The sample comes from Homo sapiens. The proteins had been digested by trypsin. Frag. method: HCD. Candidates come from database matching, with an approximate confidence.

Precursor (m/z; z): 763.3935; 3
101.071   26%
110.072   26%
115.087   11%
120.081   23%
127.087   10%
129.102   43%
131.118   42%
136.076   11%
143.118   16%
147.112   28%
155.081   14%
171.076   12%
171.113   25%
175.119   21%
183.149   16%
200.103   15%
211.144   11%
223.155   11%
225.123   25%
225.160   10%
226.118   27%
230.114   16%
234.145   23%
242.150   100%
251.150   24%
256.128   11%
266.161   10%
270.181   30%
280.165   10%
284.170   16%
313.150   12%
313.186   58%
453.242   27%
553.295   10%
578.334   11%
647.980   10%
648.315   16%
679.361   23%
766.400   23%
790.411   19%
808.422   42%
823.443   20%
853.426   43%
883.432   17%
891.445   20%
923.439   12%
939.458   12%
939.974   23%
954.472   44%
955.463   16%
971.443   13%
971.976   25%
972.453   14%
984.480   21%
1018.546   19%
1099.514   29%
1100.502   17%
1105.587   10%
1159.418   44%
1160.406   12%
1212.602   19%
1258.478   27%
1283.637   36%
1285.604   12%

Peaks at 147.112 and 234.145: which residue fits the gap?
That is a gap of 87.033, so it matches serine (S) (residue mass 87.032).

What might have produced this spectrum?
GPTGPPSTLPLSTQTSSGSSTLSK
Reliability: 0.99

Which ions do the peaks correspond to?
101.071 [imm. Q], 127.087 [a2], 129.102 [y1-H2O], 147.112 [y1], 155.081 [b2], 234.145 [y2], 256.128 [b3], 313.150 [b4], 679.361 [y7], 766.400 [y8], 790.411 [b9-H2O], 808.422 [b9], 853.426 [y9], 891.445 [y18++], 939.974 [y19++], 954.472 [y10], 1018.546 [b11], 1105.587 [b12]

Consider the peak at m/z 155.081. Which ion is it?
The identity of the m/z 155.081 peak is b2: the first 2 residues (GP), charge 1+.